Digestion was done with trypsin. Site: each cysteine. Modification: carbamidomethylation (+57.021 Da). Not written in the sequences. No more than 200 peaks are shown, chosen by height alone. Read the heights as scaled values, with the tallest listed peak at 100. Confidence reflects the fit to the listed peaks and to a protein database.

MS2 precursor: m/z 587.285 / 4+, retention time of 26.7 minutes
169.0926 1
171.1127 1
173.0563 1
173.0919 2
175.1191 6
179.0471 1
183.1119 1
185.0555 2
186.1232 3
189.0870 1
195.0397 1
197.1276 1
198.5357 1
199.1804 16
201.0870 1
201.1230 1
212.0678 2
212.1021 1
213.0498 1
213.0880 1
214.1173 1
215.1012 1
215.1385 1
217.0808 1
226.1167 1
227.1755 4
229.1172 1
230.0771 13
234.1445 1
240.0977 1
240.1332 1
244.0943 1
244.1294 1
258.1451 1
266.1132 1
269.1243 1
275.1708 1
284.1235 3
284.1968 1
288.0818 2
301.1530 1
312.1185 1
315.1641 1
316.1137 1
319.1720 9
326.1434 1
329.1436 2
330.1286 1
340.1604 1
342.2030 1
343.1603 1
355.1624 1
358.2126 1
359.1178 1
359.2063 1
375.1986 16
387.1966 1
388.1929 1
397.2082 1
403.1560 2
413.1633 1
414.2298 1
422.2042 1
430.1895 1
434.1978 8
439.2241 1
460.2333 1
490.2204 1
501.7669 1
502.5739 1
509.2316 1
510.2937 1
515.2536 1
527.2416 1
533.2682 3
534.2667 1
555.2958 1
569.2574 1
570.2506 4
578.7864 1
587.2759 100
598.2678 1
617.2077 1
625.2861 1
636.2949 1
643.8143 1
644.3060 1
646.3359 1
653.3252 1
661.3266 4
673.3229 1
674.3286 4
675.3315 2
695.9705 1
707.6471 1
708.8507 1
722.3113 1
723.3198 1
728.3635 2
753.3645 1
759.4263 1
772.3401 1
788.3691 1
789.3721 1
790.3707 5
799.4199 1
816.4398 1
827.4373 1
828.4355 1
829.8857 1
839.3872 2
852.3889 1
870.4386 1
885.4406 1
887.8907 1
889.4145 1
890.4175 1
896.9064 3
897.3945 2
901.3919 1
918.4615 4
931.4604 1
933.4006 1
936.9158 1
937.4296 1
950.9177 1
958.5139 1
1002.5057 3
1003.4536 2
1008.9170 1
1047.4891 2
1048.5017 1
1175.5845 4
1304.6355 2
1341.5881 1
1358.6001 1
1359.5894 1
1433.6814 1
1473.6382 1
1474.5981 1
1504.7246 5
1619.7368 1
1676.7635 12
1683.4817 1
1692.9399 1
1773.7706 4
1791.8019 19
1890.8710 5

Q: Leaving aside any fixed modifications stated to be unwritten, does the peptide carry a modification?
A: Yes, the peptide is modified: deamidation on N18.

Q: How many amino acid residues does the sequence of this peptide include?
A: 21 residues.

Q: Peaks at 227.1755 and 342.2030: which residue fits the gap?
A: Between the peaks lies a gap of 115.0275, matching aspartate (D), for which the residue mass is 115.0269.

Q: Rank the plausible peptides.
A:
1) LLDNVDGDAEEKEKEQVN[Deamidated]GSR 0.90

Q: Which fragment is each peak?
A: 173.0563 -> internal-DG; 173.0919 -> internal-AE-CO; 175.1191 -> y1; 186.1232 -> internal-NV-CO; 199.1804 -> a2; 201.0870 -> internal-AE; 201.1230 -> internal-LD-CO; 214.1173 -> internal-NV; 215.1012 -> internal-VD; 227.1755 -> b2; 229.1172 -> internal-LD; 230.0771 -> internal-DN; 240.1332 -> internal-EK-H2O; 244.0943 -> internal-GDA; 258.1451 -> internal-EK; 288.0818 -> internal-DGD; 312.1185 -> internal-AEE-H2O; 316.1137 -> internal-DAE; 319.1720 -> y3; 329.1436 -> internal-DNV; 330.1286 -> internal-AEE; 342.2030 -> b3; 343.1603 -> internal-LDN; 359.1178 -> internal-DGDA; 434.1978 -> y4; 439.2241 -> b4-NH3; 515.2536 -> y5-H2O; 533.2682 -> y5; 534.2667 -> y5 iso1; 643.8143 -> y11-H2O 2+; 644.3060 -> y6-NH3; 661.3266 -> y6; 790.3707 -> y7; 829.8857 -> y15-H2O 2+; 887.8907 -> y16-NH3 2+; 918.4615 -> y8; 936.9158 -> y17-H2O 2+; 937.4296 -> y17-NH3 2+; 1047.4891 -> y9; 1048.5017 -> y9 iso1; 1175.5845 -> y10; 1304.6355 -> y11; 1433.6814 -> y12; 1504.7246 -> y13; 1619.7368 -> y14; 1676.7635 -> y15; 1773.7706 -> y16-H2O; 1791.8019 -> y16; 1890.8710 -> y17

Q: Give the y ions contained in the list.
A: y1, y3, y4, y5, y6, y7, y8, y9, y10, y11, y12, y13, y14, y15, y16 and y17.

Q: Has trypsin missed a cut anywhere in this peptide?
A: Uncut after K12 and K14; total 2.

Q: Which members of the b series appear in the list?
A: b2 and b3.